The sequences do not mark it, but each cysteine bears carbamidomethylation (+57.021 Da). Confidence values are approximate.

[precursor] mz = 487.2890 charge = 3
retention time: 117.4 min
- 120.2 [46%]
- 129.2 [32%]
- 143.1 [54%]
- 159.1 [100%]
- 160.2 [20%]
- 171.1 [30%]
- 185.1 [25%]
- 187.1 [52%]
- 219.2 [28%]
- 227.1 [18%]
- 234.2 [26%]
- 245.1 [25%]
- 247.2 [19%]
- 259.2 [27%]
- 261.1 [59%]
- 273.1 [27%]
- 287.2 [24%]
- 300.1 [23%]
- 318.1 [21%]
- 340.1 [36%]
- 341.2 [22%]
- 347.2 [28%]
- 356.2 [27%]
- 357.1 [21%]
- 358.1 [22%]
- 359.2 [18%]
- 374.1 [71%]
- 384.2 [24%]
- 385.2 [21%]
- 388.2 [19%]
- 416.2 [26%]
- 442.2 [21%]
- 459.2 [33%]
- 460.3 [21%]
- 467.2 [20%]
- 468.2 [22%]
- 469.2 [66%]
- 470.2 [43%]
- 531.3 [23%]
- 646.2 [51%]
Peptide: AVFVLGAGVDAILSK
Conf.: very high, 99%
Elemental formula: C68H114N16O19
Error: +0.4 ppm
Cleavages seen: 7 of 14
Peak assignments:
- 234.2: y2
- 347.2: y3
- 531.3: y5
- 646.2: y6
- 171.1: b2
- 318.1: b3
- 358.1: b8++
- 129.2: y1-H2O
- 300.1: b3-H2O
- 143.1: a2
- 120.2: F immonium

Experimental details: Sample species: Salmonella phage SPN3US. Experimental condition: material: cells; medium: M9CA medium with glucose. Enzyme: trypsin. Instrument used: Orbitrap Fusion Lumos. Expect fragment mass errors of up to 0.5 m/z.